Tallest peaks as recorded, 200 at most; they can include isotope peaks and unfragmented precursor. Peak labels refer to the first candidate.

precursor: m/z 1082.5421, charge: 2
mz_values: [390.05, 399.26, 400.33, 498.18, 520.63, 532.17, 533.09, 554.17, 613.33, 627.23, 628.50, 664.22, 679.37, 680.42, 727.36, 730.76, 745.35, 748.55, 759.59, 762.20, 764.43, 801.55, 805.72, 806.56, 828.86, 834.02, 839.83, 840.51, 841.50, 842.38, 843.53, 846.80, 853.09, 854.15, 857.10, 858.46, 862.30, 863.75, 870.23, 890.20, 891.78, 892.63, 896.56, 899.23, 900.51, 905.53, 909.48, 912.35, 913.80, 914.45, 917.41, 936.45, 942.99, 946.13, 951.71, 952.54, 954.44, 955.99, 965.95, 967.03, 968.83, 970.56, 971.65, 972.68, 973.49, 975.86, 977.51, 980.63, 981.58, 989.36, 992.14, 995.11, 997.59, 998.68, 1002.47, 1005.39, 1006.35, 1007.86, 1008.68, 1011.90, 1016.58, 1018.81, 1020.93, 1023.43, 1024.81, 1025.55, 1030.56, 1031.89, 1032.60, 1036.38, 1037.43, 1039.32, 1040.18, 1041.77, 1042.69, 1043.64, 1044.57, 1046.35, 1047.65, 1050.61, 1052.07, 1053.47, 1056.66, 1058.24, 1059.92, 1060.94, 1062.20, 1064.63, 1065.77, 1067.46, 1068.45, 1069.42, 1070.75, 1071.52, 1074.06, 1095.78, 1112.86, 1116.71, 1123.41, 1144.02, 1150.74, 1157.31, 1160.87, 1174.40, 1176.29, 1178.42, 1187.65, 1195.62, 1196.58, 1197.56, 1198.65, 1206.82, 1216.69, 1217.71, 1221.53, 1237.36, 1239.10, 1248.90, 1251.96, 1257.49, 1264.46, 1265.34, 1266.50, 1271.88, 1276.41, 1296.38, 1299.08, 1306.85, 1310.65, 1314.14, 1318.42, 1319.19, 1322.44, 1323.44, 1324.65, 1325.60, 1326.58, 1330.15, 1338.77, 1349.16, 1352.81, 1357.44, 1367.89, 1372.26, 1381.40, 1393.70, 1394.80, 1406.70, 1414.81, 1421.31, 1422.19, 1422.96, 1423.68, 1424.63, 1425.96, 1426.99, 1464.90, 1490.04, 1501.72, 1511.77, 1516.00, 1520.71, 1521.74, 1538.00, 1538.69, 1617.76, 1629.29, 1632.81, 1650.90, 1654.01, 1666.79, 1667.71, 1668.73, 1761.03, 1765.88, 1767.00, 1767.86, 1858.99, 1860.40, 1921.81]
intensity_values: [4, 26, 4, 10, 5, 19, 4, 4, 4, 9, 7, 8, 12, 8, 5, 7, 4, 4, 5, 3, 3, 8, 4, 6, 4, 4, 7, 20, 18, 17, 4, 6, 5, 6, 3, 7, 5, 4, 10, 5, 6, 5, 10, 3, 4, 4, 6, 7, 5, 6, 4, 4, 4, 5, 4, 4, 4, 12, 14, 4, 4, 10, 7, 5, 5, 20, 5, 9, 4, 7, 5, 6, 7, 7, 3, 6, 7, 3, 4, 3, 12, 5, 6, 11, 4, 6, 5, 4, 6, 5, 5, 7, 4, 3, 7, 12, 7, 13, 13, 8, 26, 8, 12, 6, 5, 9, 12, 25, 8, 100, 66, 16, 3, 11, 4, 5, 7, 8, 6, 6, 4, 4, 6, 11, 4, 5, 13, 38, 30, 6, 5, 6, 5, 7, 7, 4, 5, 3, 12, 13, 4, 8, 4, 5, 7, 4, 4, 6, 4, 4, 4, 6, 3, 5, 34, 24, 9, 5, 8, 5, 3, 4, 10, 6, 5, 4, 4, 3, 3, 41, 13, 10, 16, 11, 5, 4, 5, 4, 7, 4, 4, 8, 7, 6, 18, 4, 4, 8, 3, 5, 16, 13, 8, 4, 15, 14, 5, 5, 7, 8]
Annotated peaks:
y4 532.17
y5 +F 679.37
y6 +Y 842.38
y7 +Q 970.56
y8 +P 1067.46
y9 +K 1195.62
y10 +E 1324.65
y11 +V 1423.68
y13 +EN 1666.79
y14 +V 1765.88
b4 399.26
b5 +V 498.18
b6 +E 627.23
b8 +NV 840.51
b14 1632.81
b16 +PE 1858.99
y11-NH3 1406.70
y12-NH3 1520.71
b4 M+1 400.33
y4 M+1 533.09
y6 M+1 843.53
y7 M+1 971.65
y8 M+1 1068.45
y9 M+1 1196.58
y10 M+1 1325.60
y11 M+1 1424.63
y12-NH3 M+1 1521.74
y13 M+1 1667.71
y14 M+1 1767.00
Peptide: (ac)-ATALVENVEKPQYFPEMR (very strong, 99%)
PTMs: acetylation on the N-terminus | Calculated mass: 2163.0670 Da | Precursor error: +1.2 ppm | Backbone bonds with an ion: 12 of 17 | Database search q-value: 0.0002 | Organism: Ceratopteris richardii | Neutral mass: 2163.070 Da | Order not fixed by the main ion series: A1-L4, P15-E16, M17-R18

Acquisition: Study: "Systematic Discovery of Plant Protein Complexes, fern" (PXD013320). This sample is of Ceratopteris richardii origin. Peptides were generated by digestion with trypsin. Source instrument: Orbitrap Fusion. Fragment masses are of low resolution, good to about 0.5 m/z.